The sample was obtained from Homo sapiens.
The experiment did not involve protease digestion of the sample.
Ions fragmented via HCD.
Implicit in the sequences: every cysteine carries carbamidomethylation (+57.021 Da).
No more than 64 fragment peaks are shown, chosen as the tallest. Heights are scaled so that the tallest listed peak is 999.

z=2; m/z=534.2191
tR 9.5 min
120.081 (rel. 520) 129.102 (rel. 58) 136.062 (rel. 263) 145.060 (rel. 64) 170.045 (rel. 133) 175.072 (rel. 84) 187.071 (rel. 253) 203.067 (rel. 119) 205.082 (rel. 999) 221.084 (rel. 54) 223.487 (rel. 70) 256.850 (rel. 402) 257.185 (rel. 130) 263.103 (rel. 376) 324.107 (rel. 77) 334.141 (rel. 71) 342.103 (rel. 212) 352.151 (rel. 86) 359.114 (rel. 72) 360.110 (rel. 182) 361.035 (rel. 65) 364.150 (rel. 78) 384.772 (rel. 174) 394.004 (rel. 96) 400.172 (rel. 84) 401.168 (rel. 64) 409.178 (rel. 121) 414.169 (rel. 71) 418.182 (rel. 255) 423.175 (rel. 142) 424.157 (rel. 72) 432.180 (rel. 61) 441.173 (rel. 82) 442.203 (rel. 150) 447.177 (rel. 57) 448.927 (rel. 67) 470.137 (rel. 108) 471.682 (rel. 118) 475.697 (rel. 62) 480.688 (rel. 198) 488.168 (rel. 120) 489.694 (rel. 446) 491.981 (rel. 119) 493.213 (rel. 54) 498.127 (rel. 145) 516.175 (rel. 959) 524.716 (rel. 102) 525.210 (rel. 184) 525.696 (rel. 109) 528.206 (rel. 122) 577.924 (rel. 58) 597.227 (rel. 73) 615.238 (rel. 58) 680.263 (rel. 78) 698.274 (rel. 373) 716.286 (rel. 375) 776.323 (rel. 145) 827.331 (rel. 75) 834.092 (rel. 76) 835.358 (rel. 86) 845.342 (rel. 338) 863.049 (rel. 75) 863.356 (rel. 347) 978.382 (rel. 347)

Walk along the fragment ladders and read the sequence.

Given a precursor m/z of 534.2191 and a charge of 2+, the neutral mass equals 1066.424 Da.

b fragments, read from the N-terminus, starting with one proton (1.007):
b2 203.067: +202.060 = a gap (could be A + M, or D + S, in either order)
b4 441.173: +238.106 = a gap (could be H + T, in either order)
b5 528.206: +87.033 = S
b6 615.238: +87.032 = S
b7 716.286: +101.048 = T
b8 863.356: +147.070 = F
b9 978.382: +115.026 = D
Subtract the last b ion from the whole peptide (MH+, less water): 71.04 = A

Putting the steps together: (202.060 Da)(238.106 Da)SSTFDA. This is not a full sequence.

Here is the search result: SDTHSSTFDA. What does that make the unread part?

SD accounts for the 202.060 gap (calc. 202.059).
TH accounts for the 238.106 gap (calc. 238.107).
Total: 1066.420 Da calculated, 1066.424 Da from the precursor.

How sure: 0.99
Matched peaks: 120.08 [immonium F] | 175.07 [a2] | 187.07 [y2-H2O] | 203.07 [b2] | 205.08 [y2] | 263.10 [internal-FD] | 334.14 [y3-H2O] | 352.15 [y3] | 364.15 [internal-TFD] | 423.18 [b8-H2O^2] | 432.18 [b8^2] | 441.17 [b4] | 480.69 [b9-H2O^2] | 489.69 [b9^2] | 525.21 [parent-H2O^2] | 528.21 [b5] | 597.23 [b6-H2O] | 615.24 [b6] | 698.27 [b7-H2O] | 716.29 [b7] | 835.36 [a8] | 845.34 [b8-H2O] | 863.36 [b8] | 978.38 [b9]